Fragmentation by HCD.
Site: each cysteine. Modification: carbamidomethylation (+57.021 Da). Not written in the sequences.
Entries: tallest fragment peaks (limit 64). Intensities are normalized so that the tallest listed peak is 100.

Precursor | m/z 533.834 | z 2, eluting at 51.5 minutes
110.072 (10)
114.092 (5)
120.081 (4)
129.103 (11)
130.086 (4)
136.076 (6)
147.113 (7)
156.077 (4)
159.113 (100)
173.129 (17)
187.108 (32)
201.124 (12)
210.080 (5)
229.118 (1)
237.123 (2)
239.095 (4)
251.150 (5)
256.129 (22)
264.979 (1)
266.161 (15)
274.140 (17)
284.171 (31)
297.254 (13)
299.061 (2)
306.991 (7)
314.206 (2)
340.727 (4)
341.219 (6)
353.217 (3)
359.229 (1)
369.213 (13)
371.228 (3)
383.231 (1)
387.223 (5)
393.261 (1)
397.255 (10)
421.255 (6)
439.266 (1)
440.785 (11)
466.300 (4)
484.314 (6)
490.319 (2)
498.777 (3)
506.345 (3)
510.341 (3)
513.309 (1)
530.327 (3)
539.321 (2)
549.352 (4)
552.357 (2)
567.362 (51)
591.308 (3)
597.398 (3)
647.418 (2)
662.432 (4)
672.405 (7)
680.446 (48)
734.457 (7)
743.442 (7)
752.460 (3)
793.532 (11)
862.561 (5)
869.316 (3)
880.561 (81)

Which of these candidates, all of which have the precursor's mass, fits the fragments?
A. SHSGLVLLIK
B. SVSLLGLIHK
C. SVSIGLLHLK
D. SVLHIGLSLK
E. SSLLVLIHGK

B fits best. Ion matches (b and y): 2 for A, 14 for B, 12 for C, 5 for D and 3 for E.

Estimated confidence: 0.99
Matched peaks: 147.113 y1, 284.171 y2, 397.255 y3, 510.341 y4, 567.362 y5, 680.446 y6, 340.727 y6²⁺, 793.532 y7, 880.561 y8, 440.785 y8²⁺, 490.319 y9²⁺, 187.108 b2, 274.140 b3, 387.223 b4, 129.103 y1-H2O, 130.086 y1-NH3, 266.161 y2-H2O, 256.129 b3-H2O, 369.213 b4-H2O, 539.321 b6-H2O, 159.113 a2, 359.229 a4, 173.129 internal SL-CO, 201.124 internal SL, 251.150 internal IH, 314.206 internal SLL, 371.228 internal SLLG, 421.255 internal GLIH, 110.072 imm(H)